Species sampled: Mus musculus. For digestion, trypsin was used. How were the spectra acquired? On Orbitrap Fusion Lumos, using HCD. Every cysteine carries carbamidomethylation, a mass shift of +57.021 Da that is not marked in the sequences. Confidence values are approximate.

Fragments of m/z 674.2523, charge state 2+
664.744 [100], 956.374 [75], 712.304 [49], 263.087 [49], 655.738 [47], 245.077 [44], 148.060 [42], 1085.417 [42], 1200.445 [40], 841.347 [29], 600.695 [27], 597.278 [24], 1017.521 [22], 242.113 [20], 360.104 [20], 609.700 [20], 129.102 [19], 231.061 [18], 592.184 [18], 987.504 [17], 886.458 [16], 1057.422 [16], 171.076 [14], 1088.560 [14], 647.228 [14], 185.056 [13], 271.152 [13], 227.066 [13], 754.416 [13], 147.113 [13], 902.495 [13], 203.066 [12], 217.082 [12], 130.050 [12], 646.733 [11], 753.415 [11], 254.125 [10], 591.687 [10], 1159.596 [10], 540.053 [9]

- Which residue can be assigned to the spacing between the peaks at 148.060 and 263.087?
  The step is 115.027; aspartate (D) has residue mass 115.027 and matches it.

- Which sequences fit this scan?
  * NRYYDEDEDE, 0.99

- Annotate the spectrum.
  {"b7": 956.374, "b5": 712.304, "y2": 263.087, "y2-H2O": 245.077, "y1": 148.060, "b8": 1085.417, "b9": 1200.445, "b6": 841.347, "b4": 597.278, "internal DED": 360.104, "a8": 1057.422, "b2": 271.152, "y1-H2O": 130.050, "b2-NH3": 254.125}

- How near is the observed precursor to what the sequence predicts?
  Taking 674.2522 as the calculated m/z, the error equals +0.1 ppm.

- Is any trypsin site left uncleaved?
  The missed-cleavage count is 1, with no cut after R2.

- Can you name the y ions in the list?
  y1 and y2.